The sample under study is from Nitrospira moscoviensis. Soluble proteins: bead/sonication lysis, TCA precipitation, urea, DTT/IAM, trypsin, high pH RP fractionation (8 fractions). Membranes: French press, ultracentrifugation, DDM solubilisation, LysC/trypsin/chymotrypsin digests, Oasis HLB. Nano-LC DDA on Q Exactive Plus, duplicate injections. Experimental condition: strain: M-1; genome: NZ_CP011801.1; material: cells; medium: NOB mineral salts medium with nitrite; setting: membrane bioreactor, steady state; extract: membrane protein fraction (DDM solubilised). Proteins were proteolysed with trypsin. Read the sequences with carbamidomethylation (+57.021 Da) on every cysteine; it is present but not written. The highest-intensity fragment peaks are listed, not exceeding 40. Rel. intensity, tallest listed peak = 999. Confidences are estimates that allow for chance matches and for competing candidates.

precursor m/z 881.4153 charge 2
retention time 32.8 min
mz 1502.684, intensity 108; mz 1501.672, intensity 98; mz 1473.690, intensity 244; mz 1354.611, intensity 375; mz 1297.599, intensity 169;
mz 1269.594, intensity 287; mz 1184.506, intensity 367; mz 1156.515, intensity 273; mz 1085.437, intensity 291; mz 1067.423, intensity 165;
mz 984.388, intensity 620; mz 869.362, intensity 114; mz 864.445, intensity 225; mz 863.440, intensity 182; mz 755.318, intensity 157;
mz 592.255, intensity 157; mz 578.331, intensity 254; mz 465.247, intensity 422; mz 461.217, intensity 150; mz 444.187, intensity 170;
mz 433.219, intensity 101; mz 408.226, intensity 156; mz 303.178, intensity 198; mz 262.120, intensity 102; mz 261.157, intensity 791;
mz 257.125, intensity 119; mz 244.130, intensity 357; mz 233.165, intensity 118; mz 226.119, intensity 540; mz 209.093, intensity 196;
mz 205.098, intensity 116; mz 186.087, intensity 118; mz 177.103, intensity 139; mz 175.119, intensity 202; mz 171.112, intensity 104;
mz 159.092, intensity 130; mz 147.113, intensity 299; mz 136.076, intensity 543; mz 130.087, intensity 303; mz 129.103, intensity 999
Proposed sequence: (+27.99)-RFEMYNDTVLGFNK [65%]; else anything else [35%]
Measured neutral mass: 1760.816 Da
Ions assigned: 129.103 -> y1-H2O; 130.087 -> y1-NH3; 136.076 -> immonium Y; 147.113 -> y1; 171.112 -> internal LG; 177.103 -> internal GF-CO; 205.098 -> internal GF; 244.130 -> y2-NH3; 261.157 -> y2; 262.120 -> internal FN; 408.226 -> y3; 433.219 -> a3; 444.187 -> b3-NH3; 461.217 -> b3; 465.247 -> y4; 578.331 -> y5; 592.255 -> b4; 755.318 -> b5; 869.362 -> b6; 984.388 -> b7; 1067.423 -> b8-H2O; 1085.437 -> b8; 1156.515 -> a9; 1184.506 -> b9; 1269.594 -> a10; 1297.599 -> b10; 1354.611 -> b11; 1473.690 -> a12; 1501.672 -> b12; 1502.684 -> b12 13C